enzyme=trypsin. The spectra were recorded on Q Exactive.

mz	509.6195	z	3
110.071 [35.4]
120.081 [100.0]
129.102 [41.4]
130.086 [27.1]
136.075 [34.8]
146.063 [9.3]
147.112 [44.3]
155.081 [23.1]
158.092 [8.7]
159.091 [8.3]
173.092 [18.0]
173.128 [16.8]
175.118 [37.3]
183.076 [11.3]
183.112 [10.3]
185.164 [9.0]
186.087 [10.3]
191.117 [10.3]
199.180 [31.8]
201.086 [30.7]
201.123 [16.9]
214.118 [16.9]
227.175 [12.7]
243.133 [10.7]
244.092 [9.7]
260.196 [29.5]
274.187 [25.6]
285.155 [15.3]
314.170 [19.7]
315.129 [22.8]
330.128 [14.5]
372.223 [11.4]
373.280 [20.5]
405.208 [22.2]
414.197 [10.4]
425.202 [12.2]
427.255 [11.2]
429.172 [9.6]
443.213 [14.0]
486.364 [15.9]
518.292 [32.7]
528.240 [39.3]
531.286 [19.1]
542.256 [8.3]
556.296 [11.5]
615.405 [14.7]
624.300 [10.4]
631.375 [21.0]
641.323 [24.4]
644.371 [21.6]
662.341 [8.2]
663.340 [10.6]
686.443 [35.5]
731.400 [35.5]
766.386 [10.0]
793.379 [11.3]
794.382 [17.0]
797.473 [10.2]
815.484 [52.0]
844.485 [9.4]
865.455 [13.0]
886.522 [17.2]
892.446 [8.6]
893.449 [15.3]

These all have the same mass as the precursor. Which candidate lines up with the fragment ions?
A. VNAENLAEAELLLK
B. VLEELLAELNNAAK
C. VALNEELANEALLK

A, which is VNAENLAEAELLLK.

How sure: 0.99
Assignments:
* 815.484 = y7
* 147.112 = y1
* 129.102 = y1-H2O
* 528.240 = b5
* 686.443 = y6
* 260.196 = y2
* 130.086 = y1-NH3
* 641.323 = b6
* 315.129 = int NAE
* 373.280 = y3
* 314.170 = int LAE
* 886.522 = y8
* 214.118 = b2
* 486.364 = y4
* 285.155 = b3
* 615.405 = y5
* 330.128 = int EAE
* 443.213 = int EAEL
* 427.255 = int AELL
* 624.300 = b6-NH3
* 414.197 = b4
* 797.473 = y7-H2O
* 429.172 = int NAEN
Probable second peptide in the scan: FNRPFMVIITER, charge 3, m/z 508.28; its peaks: y1 175.118, y3 405.208, y4 518.292, y5 631.375, b5 662.341, b6 793.379, b7 892.446